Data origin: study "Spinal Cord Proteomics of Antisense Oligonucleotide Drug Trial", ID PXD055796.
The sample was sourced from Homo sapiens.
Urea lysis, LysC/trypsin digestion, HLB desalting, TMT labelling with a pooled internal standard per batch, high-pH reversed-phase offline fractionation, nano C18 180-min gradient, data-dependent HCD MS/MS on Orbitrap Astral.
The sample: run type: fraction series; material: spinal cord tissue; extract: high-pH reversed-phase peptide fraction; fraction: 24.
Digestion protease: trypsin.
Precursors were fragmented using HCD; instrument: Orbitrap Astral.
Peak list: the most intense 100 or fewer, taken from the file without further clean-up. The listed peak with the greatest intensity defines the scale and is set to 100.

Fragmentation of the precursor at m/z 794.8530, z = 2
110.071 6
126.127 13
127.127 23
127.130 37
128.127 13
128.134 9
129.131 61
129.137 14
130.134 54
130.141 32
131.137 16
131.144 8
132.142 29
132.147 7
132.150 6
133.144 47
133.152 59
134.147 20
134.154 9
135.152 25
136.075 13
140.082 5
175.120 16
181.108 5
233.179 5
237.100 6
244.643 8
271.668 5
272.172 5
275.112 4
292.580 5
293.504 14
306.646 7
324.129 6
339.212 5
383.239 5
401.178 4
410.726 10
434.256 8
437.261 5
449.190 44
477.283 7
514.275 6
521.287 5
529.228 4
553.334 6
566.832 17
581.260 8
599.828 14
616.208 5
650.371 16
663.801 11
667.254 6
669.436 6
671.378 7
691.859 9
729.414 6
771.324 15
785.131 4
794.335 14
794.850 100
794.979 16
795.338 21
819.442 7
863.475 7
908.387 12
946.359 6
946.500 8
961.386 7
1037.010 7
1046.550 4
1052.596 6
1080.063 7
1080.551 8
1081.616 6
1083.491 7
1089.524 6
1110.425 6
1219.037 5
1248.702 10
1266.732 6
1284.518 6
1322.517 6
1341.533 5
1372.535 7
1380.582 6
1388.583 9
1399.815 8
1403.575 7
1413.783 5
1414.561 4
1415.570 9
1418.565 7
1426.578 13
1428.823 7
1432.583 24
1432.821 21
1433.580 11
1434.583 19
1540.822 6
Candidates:
#1 [+304.2071]-ESC[+57.0215]GVTSDNC[+57.0215]R - 75%
#2 something unlisted - 25%
Observed mass: 1587.691 Da
Fragment assignments: 175.120 y1 +R, 449.190 y3 +NC[+57.0215], 908.387 y8, 434.256 b1 +[+304.2071]-E, 521.287 b2 +S, 1414.561 b10, 794.850 precursor++, 126.127 reporter, 127.127 reporter, 127.130 reporter, 128.127 reporter, 128.134 reporter, 129.131 reporter, 129.137 reporter, 130.134 reporter, 130.141 reporter, 131.137 reporter, 131.144 reporter, 132.142 reporter, 132.147 reporter, 132.150 reporter, 133.144 reporter, 133.152 reporter, 134.147 reporter, 134.154 reporter, 135.152 reporter